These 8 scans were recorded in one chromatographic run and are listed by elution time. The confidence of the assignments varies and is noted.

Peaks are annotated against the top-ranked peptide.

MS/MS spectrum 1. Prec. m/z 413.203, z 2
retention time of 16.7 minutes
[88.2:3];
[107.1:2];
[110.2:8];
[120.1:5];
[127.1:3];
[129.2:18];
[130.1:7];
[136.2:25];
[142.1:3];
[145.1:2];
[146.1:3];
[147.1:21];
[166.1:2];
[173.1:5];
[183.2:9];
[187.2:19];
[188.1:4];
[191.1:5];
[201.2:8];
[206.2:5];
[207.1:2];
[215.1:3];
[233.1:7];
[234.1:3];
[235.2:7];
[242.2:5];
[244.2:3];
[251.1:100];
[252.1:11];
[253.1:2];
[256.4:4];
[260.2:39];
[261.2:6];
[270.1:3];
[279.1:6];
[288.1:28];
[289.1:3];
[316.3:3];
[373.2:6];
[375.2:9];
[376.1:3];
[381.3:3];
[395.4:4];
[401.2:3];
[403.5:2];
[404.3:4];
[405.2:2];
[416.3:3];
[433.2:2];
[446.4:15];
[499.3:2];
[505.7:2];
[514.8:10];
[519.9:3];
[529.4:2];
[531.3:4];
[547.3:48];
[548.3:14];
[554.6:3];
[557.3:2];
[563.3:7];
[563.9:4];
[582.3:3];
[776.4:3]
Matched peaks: 147.1 [y(1)] | 260.2 [y(2)] | 375.2 [y(3)] | 446.4 [y(4)] | 547.3 [y(5)] | 279.1 [b(2)] | 129.2 [y(1)-18] | 242.2 [y(2)-18] | 529.4 [y(5)-18] | 433.2 [b(4)-18] | 251.1 [a(2)] | 136.2 [imm Y] | 376.1 [y(3) 13C] | 548.3 [y(5) 13C]
Candidate: DYTADIK
Match confidence: 0.95
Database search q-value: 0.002

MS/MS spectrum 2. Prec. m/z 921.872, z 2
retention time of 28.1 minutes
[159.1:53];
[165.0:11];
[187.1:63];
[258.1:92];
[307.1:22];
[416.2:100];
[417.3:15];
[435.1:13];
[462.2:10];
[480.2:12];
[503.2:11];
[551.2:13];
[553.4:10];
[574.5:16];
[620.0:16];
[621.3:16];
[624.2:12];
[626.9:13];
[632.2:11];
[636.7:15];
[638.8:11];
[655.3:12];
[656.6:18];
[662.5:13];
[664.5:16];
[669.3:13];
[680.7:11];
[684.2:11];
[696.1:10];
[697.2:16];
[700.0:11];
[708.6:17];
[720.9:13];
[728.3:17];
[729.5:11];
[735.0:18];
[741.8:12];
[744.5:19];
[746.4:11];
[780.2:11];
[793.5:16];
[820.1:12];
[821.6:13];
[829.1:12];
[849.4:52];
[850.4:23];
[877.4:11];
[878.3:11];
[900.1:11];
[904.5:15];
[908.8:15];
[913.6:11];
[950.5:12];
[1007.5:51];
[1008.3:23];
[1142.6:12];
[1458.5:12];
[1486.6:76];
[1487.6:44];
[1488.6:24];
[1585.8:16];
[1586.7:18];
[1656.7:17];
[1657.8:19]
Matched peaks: no ion series assigned
Candidate: no reliable match

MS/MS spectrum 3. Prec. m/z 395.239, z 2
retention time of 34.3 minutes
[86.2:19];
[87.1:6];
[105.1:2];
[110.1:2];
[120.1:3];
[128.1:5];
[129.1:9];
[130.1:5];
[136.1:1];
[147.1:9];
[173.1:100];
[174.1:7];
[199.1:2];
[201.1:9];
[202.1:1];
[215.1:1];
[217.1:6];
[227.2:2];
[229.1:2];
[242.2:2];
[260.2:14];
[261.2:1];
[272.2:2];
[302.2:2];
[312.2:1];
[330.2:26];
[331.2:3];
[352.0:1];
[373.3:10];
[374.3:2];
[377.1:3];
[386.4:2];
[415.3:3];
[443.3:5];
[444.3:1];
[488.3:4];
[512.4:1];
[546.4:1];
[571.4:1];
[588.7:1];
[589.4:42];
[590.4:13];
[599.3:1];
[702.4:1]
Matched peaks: 147.1 [y(1)] | 260.2 [y(2)] | 373.3 [y(3)] | 488.3 [y(4)] | 589.4 [y(5)] | 201.1 [b(2)] | 129.1 [y(1)-18] | 242.2 [y(2)-18] | 173.1 [a(2)] | 86.2 [imm L/I] | 374.3 [y(3) 13C] | 590.4 [y(5) 13C]
Candidate: SITDLLK
Match confidence: 0.95
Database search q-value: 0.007

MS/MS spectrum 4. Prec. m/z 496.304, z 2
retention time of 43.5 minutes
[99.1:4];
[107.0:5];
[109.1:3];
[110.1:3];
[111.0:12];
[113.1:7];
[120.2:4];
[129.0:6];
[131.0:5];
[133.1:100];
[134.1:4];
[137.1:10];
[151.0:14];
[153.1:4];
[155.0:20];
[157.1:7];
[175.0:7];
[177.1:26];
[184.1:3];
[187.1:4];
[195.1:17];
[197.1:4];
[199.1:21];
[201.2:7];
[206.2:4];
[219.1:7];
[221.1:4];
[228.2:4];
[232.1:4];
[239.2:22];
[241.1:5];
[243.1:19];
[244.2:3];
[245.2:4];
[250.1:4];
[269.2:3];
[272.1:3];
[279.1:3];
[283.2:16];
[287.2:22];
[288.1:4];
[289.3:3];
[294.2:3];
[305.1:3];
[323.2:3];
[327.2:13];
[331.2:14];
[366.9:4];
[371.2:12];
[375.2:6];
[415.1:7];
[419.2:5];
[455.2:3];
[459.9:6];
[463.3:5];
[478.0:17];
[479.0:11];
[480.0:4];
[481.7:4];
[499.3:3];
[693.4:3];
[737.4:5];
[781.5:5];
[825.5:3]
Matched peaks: no ion series assigned
Candidate: no reliable match

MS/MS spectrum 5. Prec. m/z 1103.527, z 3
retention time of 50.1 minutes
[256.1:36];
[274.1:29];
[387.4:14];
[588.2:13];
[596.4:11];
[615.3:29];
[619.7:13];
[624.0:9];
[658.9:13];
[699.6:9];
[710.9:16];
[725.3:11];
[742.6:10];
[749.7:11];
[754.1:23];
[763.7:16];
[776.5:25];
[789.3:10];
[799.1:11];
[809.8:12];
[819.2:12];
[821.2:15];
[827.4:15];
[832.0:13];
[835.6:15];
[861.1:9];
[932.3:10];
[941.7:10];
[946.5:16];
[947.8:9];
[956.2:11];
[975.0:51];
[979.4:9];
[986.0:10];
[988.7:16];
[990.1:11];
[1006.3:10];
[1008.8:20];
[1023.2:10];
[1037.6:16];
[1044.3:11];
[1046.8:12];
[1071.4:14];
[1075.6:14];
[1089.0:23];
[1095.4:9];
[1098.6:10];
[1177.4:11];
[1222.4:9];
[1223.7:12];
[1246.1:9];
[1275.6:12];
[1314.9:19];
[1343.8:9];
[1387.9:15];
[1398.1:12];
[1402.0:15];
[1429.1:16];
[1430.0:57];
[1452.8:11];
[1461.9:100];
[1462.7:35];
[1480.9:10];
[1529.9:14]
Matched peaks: no ion series assigned
Candidate: no reliable match

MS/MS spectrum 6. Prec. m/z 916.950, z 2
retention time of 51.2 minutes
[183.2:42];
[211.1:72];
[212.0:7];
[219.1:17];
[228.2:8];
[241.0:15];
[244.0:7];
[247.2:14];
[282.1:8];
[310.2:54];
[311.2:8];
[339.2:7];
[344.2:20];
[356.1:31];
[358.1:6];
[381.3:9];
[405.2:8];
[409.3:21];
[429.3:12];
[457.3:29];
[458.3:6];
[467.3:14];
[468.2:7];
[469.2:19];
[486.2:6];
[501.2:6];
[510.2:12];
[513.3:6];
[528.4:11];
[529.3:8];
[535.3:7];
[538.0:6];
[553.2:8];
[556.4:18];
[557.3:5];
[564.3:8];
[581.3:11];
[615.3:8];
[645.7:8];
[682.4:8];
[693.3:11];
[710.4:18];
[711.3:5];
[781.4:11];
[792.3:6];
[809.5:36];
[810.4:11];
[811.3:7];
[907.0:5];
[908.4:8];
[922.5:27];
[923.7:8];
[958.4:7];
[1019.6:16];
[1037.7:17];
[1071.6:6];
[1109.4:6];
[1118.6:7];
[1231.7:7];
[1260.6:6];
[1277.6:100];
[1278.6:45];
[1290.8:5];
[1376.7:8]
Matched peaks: no ion series assigned
Candidate: no peptide assigned

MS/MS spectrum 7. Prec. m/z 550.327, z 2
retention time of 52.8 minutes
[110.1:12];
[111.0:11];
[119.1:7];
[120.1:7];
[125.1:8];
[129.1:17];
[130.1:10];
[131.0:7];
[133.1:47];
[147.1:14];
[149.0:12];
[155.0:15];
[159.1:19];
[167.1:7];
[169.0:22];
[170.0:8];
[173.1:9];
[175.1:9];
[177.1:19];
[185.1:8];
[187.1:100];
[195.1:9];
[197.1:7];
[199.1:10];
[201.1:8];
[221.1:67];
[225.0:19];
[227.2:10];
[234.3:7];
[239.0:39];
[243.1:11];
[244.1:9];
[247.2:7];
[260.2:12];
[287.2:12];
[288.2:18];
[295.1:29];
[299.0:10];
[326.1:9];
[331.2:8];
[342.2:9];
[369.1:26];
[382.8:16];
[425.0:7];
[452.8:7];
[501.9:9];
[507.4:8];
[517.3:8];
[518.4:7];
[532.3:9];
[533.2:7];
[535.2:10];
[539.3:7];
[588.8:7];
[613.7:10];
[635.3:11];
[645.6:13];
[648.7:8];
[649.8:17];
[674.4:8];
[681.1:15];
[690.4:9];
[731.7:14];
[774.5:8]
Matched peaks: no ion series assigned
Candidate: no peptide assigned

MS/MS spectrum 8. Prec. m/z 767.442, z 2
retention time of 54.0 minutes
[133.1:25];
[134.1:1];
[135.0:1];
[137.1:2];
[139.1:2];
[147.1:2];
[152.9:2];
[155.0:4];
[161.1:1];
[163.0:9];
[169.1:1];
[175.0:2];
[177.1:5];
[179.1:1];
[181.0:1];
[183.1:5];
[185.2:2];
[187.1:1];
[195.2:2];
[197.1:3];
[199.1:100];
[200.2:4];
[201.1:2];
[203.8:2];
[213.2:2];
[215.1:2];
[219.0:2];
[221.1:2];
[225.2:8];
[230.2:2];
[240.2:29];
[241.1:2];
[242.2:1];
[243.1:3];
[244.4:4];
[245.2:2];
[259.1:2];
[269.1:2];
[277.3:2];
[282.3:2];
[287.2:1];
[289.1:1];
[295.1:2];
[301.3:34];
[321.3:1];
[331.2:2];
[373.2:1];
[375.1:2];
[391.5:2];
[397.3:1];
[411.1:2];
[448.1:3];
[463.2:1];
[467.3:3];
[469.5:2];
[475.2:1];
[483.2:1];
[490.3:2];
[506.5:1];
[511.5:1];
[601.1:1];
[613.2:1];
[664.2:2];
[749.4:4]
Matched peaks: no ion series assigned
Candidate: unidentified

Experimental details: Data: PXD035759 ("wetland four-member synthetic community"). The sample: organism: Ruminiclostridium cellulolyticum + Desulfovibrio vulgaris + Methanospirillum hungatei + Methanosaeta concilii; strain: H10 + Hildenborough + JF-1 + GP6; material: cells (quad-culture cell pellet); medium: modified VM medium with 10 g/L cellulose. Cleavage enzyme: trypsin. Instrument: LTQ Orbitrap Elite (fragmentation by HCD). Low-resolution MS/MS; allow 0.5 m/z on fragment masses.